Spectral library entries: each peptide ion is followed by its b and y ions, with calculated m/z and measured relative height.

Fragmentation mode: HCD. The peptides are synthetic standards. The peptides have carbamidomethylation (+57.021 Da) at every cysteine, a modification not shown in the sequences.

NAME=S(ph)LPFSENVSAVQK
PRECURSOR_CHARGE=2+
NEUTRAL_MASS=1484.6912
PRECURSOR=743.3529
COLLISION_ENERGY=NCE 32
mass         Intensity    assignment
147.113      0.100        y1+
275.171      0.140        y2+
281.090      0.020        b2+
374.240      0.110        y3+
378.142      0.020        b3+
445.277      0.080        y4+
532.309      0.280        y5+
554.785      0.010        y10++
603.312      1.000        y11++
631.377      0.080        y6+
659.854      0.020        y12++
745.420      0.170        y7+
874.463      0.160        y8+
961.495      0.710        y9+
1108.563     0.420        y10+
1205.616     0.220        y11+

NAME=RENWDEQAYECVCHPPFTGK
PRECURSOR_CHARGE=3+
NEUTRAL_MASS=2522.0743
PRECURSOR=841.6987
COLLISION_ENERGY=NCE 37
mass         Intensity    assignment
147.113      0.180        y1+
204.134      0.170        y2+
286.151      0.040        b2+
305.182      0.160        y3+
351.154      0.070        b5++
400.194      0.060        b3+
415.675      0.060        b6++
452.250      0.050        y4+
515.223      0.070        b8++
549.303      0.160        y5+
586.273      0.100        b4+
646.356      1.000        y6+
701.300      0.460        b5+
783.415      0.040        y7+
830.343      0.240        b6+
847.377      0.080        y14++
943.445      0.070        y8+
958.401      0.300        b7+
1029.438     0.310        b8+
1042.514     0.030        y9+
1192.502     0.080        b9+
1202.545     0.040        y10+
1321.544     0.070        b10+
1331.587     0.030        y11+

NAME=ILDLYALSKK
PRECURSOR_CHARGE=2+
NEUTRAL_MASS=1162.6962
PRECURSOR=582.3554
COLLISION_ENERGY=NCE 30
mass         Intensity    assignment
147.113      0.120        y1+
227.175      0.260        b2+
275.208      0.040        y2+
342.202      0.300        b3+
362.240      0.080        y3+
469.271      0.050        y8++
475.324      0.040        y4+
525.813      0.230        y9++
546.361      0.140        y5+
689.387      0.040        b6+
709.424      0.300        y6+
822.508      0.140        y7+
937.535      1.000        y8+
1050.619     0.280        y9+